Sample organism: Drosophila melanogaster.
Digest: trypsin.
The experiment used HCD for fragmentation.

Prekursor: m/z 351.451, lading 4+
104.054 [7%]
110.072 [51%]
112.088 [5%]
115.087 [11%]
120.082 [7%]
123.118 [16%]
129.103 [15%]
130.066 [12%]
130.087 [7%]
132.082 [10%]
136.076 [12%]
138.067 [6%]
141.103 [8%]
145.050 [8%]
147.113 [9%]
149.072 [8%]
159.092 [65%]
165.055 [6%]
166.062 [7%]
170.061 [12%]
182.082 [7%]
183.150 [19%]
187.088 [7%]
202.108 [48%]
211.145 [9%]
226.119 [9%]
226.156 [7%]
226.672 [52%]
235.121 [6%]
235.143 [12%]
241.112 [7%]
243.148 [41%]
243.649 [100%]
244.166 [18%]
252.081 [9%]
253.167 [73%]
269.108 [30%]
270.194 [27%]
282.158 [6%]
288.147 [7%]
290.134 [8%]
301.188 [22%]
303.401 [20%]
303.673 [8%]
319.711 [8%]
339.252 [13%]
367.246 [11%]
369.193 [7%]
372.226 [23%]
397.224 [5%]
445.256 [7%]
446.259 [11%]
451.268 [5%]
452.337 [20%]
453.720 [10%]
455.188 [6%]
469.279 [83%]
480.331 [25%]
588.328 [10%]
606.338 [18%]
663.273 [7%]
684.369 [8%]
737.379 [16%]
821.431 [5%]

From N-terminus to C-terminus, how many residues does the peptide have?
A total of 12 residues.

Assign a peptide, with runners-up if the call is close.
LRPLWMHPAGPK - 0.99

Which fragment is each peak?
104.05 imm M | 110.07 imm H | 112.09 imm R-NH3 | 129.10 y1-H2O+ | 130.09 y1-NH3+ | 147.11 y1+ | 159.09 imm W | 183.15 internal PL-CO | 211.15 internal PL | 226.12 internal PAG | 226.16 y2-H2O+ | 235.12 internal HP | 235.14 y5++ | 241.11 internal MH-CO | 244.17 y2+ | 253.17 b2-NH3+ | 269.11 internal MH | 270.19 b2+ | 301.19 y3+ | 303.67 y6++ | 339.25 a3+ | 367.25 b3+ | 369.19 y7++ | 372.23 y4+ | 397.22 internal PLW | 452.34 a4+ | 453.72 y8-NH3++ | 455.19 internal WMH | 469.28 y5+ | 480.33 b4+ | 606.34 y6+ | 737.38 y7+

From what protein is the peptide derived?
Mitochondrial pyruvate carrier (Mpc2a, Q9VHB1), residues 47 to 58.